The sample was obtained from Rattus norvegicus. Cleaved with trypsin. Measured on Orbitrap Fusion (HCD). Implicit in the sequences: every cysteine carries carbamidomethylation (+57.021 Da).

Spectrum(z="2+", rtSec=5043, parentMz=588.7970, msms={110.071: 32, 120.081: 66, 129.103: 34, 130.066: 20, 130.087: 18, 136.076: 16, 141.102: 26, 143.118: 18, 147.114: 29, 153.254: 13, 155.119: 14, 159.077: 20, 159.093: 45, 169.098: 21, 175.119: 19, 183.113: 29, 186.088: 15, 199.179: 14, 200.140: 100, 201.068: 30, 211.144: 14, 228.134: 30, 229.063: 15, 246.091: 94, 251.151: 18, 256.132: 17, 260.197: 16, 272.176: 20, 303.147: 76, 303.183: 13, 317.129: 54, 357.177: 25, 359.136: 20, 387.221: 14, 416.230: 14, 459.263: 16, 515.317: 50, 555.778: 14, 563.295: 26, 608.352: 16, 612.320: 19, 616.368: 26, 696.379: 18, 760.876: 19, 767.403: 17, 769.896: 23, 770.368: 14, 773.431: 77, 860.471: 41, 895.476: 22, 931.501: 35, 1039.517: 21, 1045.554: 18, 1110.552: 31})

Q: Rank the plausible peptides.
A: MNASPLFLHF - 99%

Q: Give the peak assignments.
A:
- 303.15: y2
- 416.23: y3
- 563.30: y4
- 773.43: y6
- 387.22: y6 2+
- 860.47: y7
- 931.50: y8
- 1045.55: y9
- 246.09: b2
- 317.13: b3
- 229.06: b2-NH3
- 608.35: internal-PLFLH
- 110.07: H immonium
- 120.08: F immonium